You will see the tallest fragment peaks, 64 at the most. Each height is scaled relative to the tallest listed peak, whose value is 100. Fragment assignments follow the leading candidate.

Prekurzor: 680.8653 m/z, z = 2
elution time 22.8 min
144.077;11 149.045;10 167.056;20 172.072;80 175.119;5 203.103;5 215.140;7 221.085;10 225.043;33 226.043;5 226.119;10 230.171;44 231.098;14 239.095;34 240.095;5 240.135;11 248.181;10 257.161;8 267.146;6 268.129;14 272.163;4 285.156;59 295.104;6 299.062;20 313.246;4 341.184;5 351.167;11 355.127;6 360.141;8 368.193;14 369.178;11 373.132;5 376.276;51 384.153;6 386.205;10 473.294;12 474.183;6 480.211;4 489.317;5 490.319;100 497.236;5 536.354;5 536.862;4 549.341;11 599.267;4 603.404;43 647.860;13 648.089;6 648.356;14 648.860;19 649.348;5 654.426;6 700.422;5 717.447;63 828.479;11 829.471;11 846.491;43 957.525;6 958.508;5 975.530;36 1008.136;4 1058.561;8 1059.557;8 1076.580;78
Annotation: 144.077 a2 | 172.072 b2 | 203.103 int(TE-CO) | 215.140 int(IT) | 230.171 cleaved tag | 231.098 int(TE) | 257.161 a3 | 267.146 b3-H2O | 268.129 b3-NH3 | 272.163 int(GIT) | 285.156 b3 | 360.141 int(TEE) | 368.193 b4-H2O | 369.178 b4-NH3 | 376.276 y1 | 386.205 b4 | 473.294 y2-NH3 | 474.183 int(TEEN) | 490.319 y2 | 497.236 b5-H2O | 603.404 y3 | 700.422 y4-NH3 | 717.447 y4 | 828.479 y5-H2O | 829.471 y5-NH3 | 846.491 y5 | 957.525 y6-H2O | 958.508 y6-NH3 | 975.530 y6 | 1058.561 y7-H2O | 1059.557 y7-NH3 | 1076.580 y7
Assignment: NGITEENLNK(+229.16), probability 99%
Modifications: a TMT 6/10/11-plex tag on K10 | Formula: C54[13C]4H98N15[15N]O21 | Precursor mass error: -2.7 ppm | Share of listed intensity explained: 71% | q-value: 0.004 | Precursor neutral mass: 1359.716 Da

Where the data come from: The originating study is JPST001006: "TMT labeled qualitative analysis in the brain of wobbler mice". The biological source of the sample is Mus musculus. Sample conditions: material: brain; tmt mix: wobbler and wild type; fraction: 12. The digesting enzyme was trypsin. Which instrument? Q Exactive.